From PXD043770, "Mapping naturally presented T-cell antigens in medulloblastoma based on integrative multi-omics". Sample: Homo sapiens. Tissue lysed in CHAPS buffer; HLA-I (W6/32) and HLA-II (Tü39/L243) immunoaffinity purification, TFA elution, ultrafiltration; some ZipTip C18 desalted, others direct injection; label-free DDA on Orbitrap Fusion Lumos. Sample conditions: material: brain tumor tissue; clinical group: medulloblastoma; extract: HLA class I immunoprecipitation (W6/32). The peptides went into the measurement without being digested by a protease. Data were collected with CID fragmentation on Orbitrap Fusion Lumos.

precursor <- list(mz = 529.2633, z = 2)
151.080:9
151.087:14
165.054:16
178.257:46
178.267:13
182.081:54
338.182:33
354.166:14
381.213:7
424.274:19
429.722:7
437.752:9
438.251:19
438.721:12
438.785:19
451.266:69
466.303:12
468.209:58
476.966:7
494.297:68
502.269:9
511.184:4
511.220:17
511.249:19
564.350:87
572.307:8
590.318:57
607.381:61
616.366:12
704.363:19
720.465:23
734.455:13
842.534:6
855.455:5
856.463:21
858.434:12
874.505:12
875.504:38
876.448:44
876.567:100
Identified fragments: 182.08 = y1 +Y | 354.17 = y3 +TA | 468.21 = y4 +N | 590.32 = b5 | 704.36 = b6 +N | 876.45 = b8 +TA | 572.31 = b5-H2O | 858.43 = b8-H2O
Ranked matches:
* FTLDINTAY, probable
Elemental formula: C49H72N10O16
Intensity explained: 25%
Backbone bonds with an ion: 3 of 8
Protein match: MICOS complex subunit MIC60 (IMMT, Q16891)
Position in protein: 535-543
Measured neutral mass: 1056.512 Da